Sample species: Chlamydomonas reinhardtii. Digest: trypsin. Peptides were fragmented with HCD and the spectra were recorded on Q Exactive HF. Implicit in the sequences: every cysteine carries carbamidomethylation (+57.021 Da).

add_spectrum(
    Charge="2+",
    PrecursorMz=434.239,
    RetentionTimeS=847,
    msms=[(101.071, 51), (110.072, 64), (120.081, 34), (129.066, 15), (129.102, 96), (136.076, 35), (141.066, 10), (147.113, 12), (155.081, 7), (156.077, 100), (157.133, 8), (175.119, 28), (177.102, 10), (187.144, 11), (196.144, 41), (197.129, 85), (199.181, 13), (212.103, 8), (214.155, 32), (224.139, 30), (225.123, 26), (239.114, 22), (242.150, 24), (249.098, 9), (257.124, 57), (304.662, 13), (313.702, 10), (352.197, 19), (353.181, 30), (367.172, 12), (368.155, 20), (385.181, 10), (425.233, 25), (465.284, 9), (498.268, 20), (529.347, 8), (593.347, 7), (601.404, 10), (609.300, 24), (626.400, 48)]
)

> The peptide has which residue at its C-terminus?
The residue is histidine (H).

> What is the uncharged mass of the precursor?
Applying (m/z − 1.00728) × 2 yields 866.463 Da.

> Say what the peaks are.
a1 = 101.07, Imm-H = 110.07, y1 = 156.08, a2 = 214.16, b2-H2O = 224.14, b2-NH3 = 225.12, y2-H2O = 239.11, b2 = 242.15, y2 = 257.12, y5-H2O++ = 304.66, b3-H2O = 352.20, b3-NH3 = 353.18, y3-H2O = 367.17, y3-NH3 = 368.16, y3 = 385.18, parent-H2O++ = 425.23, b4-H2O = 465.28, y4 = 498.27, y5-NH3 = 609.30

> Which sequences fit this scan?
QLQLQTH 99%

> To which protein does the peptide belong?
Uncharacterized protein (CHLRE_07g325751v5, A0A2K3DJH0), residues 551 to 557.

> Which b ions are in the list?
b2.